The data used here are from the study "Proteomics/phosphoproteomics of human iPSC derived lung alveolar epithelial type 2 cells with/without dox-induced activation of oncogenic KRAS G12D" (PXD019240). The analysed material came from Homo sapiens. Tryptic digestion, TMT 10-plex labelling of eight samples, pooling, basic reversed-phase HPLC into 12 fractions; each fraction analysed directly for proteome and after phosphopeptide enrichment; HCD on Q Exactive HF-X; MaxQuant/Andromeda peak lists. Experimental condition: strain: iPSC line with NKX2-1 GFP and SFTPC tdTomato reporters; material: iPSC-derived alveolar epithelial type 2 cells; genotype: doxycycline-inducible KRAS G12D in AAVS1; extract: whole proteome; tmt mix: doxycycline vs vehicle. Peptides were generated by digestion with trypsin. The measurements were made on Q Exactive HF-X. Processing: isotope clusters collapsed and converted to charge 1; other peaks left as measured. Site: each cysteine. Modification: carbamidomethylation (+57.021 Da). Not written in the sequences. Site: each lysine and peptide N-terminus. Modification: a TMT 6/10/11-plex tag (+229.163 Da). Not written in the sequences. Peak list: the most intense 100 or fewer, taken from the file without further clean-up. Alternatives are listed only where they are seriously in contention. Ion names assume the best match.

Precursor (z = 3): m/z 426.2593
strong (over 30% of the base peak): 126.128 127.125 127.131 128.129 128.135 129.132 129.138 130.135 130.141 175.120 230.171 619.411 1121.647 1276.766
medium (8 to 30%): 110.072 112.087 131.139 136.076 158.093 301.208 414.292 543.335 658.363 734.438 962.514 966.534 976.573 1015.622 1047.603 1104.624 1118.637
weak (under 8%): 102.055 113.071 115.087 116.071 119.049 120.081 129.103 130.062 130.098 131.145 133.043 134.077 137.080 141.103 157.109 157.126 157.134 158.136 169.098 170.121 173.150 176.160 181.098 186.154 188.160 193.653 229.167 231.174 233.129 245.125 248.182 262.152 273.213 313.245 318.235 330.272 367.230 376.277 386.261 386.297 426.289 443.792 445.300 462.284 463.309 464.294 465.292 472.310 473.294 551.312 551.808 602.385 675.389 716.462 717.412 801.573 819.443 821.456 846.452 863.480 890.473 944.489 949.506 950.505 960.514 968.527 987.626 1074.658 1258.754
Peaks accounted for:
- 230.171: whole tag
- 1276.766: p
- 127.131: reporter
- 129.132: reporter
- 128.129: reporter
- 127.125: reporter
- 126.128: reporter
- 130.141: reporter
- 129.138: reporter
- 130.135: reporter
- 619.411: y3
- 128.135: reporter
- 175.120: y1
- 658.363: b4
- 301.208: b1
- 414.292: b2
- 1015.622: b5
- 976.573: y6
- 158.093: y1-NH3
- 131.139: reporter
- 112.087: R-NH3 immonium
- 543.335: b3
- 734.438: y4
- 231.174: whole tag isotope
- 102.055: E immonium
- 273.213: a1
- 863.480: y5
- 262.152: y2
- 386.297: a2
- 717.412: y4-NH3
- 245.125: y2-NH3
- 987.626: a5
- 157.109: y1-H2O
- 846.452: y5-NH3
- 131.145: reporter
- 602.385: y3-NH3
Candidate: AIEDKSR [firm, 99%]
Modified residues: only the fixed ones
Formula: C49[13C]8H99N13[15N]2O17
Monoisotopic mass: 1275.7552 Da
Share of listed intensity explained: 73%
Cleavages seen: 6 of 6
Precursor neutral mass: 1275.756 Da
Order not fixed by the main ion series: none